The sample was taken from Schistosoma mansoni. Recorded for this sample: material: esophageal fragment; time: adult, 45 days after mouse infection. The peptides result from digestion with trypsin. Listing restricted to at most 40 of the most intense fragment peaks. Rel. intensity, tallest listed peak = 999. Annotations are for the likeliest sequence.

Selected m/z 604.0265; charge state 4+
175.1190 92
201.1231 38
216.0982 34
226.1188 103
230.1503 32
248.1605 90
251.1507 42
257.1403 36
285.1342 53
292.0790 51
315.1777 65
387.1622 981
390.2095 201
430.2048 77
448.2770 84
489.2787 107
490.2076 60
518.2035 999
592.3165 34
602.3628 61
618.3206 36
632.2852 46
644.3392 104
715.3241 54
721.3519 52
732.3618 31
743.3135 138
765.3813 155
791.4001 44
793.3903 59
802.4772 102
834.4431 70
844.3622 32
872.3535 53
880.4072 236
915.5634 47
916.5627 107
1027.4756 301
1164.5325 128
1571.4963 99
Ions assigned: 248.1605 y2+, 448.2770 y4+, 765.3813 y7+, 880.4072 y8+, 1027.4756 y9+, 1164.5325 y10+, 387.1622 b3+, 518.2035 b4+, 743.3135 b6+, 872.3535 b7+, 230.1503 y2-H2O+, 844.3622 b14-H2O++, 490.2076 a4+, 715.3241 a6+, 201.1231 int. SL, 226.1188 int. PQ, 251.1507 int. LH, 257.1403 int. HF-CO, 285.1342 int. HF
Suggested sequence: RDDMPQEYTLHFN[+0.9840]GMESLTK
Assignment confidence: 99%
Other candidates: none
Modified residues: deamidation on N13
Elemental formula: C103H157N27O36S2
Error: +1.8 ppm
Explained intensity: 70%
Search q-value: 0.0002